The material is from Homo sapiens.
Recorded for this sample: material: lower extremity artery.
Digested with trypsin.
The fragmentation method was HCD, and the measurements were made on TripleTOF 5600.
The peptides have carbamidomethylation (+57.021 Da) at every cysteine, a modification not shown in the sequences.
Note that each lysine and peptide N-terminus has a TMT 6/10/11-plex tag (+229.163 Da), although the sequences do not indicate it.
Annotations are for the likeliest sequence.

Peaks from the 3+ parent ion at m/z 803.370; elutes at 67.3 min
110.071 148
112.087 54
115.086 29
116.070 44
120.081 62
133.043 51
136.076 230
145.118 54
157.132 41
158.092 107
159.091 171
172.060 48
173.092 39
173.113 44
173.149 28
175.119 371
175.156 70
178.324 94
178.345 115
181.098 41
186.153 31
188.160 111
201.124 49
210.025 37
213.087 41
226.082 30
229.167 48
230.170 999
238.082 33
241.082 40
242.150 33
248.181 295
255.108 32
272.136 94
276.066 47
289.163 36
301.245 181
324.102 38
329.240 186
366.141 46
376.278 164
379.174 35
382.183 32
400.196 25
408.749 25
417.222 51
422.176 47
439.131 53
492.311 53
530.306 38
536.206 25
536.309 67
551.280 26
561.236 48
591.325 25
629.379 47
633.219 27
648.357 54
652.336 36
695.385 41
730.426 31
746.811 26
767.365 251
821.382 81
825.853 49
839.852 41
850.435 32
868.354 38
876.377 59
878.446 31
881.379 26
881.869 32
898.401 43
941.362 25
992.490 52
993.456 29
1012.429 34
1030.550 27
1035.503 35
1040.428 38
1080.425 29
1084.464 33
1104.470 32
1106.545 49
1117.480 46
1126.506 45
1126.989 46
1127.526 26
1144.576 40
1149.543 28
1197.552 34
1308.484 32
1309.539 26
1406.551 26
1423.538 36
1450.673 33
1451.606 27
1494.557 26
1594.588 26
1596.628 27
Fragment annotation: 175.12 is y1+, 289.16 is y2+, 417.22 is y3+, 530.31 is y4+, 629.38 is y5+, 730.43 is y6+, 1030.55 is y9+, 1144.58 is y10+, 821.38 is y14++, 1040.43 is y17++, 329.24 is b1+, 492.31 is b2+, 652.34 is b3+, 767.37 is b4+, 898.40 is b5+, 1012.43 is b6+, 158.09 is y1-NH3+, 272.14 is y2-NH3+, 400.20 is y3-NH3+, 301.25 is a1+, 439.13 is internal YCD, 112.09 is imm. R-NH3, 133.04 is imm. C(cam), 136.08 is imm. Y, 159.09 is imm. W, 230.17 is tag ion
Candidates, best first:
1. VYCDMNTENGGWTVIQNR + a sodium ion in place of a proton (+21.982 Da) (site open)	90%